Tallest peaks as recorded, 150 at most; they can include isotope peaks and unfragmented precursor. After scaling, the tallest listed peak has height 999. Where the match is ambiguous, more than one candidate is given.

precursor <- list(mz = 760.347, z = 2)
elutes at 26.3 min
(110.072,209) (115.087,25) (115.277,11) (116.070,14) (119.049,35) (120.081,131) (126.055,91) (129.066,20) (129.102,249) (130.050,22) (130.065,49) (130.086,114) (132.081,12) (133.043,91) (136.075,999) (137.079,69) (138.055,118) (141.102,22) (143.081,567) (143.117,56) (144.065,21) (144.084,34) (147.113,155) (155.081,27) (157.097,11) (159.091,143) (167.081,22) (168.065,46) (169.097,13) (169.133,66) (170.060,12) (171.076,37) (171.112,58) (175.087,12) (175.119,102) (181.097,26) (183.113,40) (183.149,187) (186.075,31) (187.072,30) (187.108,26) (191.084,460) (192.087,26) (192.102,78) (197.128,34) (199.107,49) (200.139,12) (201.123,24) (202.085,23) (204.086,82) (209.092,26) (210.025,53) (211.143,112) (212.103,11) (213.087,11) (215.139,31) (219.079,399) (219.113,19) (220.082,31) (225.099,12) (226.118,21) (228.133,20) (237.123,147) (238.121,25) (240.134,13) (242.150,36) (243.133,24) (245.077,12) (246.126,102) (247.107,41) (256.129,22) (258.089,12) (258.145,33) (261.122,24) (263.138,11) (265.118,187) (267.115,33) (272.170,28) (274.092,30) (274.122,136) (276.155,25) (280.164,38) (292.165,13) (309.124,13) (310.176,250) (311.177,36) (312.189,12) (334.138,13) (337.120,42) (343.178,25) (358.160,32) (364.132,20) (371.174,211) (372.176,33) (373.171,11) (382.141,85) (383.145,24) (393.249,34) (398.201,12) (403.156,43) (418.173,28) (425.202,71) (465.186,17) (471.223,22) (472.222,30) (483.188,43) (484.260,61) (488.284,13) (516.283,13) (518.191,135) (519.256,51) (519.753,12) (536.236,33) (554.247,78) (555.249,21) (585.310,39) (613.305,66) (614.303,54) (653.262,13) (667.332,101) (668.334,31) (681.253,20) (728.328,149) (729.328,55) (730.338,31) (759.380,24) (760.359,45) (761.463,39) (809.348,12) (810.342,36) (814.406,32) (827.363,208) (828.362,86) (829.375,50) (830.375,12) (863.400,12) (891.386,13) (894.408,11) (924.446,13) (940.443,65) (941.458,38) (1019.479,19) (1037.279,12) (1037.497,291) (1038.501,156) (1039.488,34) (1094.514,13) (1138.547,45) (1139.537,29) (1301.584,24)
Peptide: SMYTPIC(+57.02)LEDYK [firm]
PTMs: carbamidomethylation on C7
Explained intensity: 63%
Bond coverage: 10 of 11
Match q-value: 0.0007
Protein match: Frizzled-8 (FZD8, Q9H461)
Location: 90-101
Measured neutral mass: 1518.679 Da
Fragment matches:
y1	147.11
y2	310.18
y3	425.20
y4	554.25
y5	667.33
y6	827.36
y7	940.44
y8	1037.50
y8²⁺	519.26
y9	1138.55
y10	1301.58
b2	219.08
b3	382.14
b4	483.19
y1-H2O	129.10
y1-NH3	130.09
y2-H2O	292.17
y4-H2O	536.24
y6-H2O	809.35
y6-NH3	810.34
y8-H2O	1019.48
b3-H2O	364.13
b4-H2O	465.19
a2	191.08
internal-TP-CO	171.11
internal-TP-H2O	181.10
internal-PI-CO	183.15
internal-TP	199.11
internal-PI	211.14
internal-LE-CO	215.14
internal-YT-CO	237.12
internal-LE	243.13
internal-ED	245.08
internal-IC(+57.02)-CO	246.13
internal-YT-H2O	247.11
internal-YT	265.12
internal-IC(+57.02)	274.12
internal-TPI	312.19
internal-LED	358.16
internal-PIC(+57.02)	371.17
internal-TPIC(+57.02)	472.22
internal-PIC(+57.02)L	484.26
internal-C(+57.02)LED	518.19
internal-PIC(+57.02)LED	728.33
imm C(cam)	133.04
imm Y	136.08
imm Y 13C	137.08
a2 13C	192.09
b2 13C	220.08
y2 13C	311.18
internal-PIC(+57.02) 13C	372.18
b3 13C	383.15
y8²⁺ 13C	519.75
y4 13C	555.25
y5 13C	668.33
internal-PIC(+57.02)LED 13C	729.33
internal-PIC(+57.02)LED 13C2	730.34
y6 13C	828.36
y8 13C	1038.50

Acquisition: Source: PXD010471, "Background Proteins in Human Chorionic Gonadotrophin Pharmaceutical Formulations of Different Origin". The sample under study is from Homo sapiens. Protease: trypsin. Measured on Q Exactive (HCD).